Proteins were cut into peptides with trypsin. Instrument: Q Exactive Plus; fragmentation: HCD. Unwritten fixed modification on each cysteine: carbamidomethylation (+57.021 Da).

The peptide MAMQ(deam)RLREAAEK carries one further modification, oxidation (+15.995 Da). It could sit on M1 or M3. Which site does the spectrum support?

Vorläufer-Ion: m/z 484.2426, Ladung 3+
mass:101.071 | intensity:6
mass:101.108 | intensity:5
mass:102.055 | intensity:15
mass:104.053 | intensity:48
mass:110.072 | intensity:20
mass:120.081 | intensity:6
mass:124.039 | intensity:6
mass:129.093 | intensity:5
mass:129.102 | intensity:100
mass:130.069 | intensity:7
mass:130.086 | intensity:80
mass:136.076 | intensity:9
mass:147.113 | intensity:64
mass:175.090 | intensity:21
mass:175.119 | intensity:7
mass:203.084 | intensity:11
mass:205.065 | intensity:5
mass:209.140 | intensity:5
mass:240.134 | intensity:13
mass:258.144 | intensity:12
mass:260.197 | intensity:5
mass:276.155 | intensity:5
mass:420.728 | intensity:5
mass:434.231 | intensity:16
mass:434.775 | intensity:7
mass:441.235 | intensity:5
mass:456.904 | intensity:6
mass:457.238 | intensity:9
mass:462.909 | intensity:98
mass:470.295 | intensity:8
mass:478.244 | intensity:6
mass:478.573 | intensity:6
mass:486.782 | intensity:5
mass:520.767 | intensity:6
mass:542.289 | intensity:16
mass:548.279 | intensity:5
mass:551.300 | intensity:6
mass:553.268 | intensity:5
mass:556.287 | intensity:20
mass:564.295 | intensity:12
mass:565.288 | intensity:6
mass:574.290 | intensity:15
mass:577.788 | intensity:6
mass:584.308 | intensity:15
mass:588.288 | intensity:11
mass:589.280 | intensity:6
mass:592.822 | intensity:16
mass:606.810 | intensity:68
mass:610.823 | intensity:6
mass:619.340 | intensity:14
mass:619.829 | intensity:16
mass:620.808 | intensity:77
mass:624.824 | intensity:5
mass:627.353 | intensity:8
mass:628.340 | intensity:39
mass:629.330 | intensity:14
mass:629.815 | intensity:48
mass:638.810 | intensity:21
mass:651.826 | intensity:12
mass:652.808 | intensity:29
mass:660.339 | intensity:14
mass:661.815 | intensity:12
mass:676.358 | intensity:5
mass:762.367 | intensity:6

The site turns out to be M3: MAM(ox)Q(deam)RLREAAEK. The ion evidence from b2 at 203.084, y10++ at 624.824 and y11++ at 660.339 matches a modified M3 and not a modification on M1.

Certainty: 98%
Annotation: 129.10 is y1-H2O | 462.91 is prec-CH4SO+++ | 130.09 is y1-NH3 | 147.11 is y1 | 104.05 is imm(M) | 628.34 is y11-CH4SO++ | 652.81 is b11++ | 175.09 is a2 | 592.82 is y10-CH4SO++ | 102.06 is imm(E) | 660.34 is y11++ | 651.83 is y11-NH3++ | 258.14 is y2-H2O | 588.29 is b10++ | 203.08 is b2 | 130.07 is y2-NH3++ | 551.30 is y9++ | 478.24 is prec-H2O+++ | 276.16 is y2 | 486.78 is y8++ | 101.11 is imm(K) | 624.82 is y10++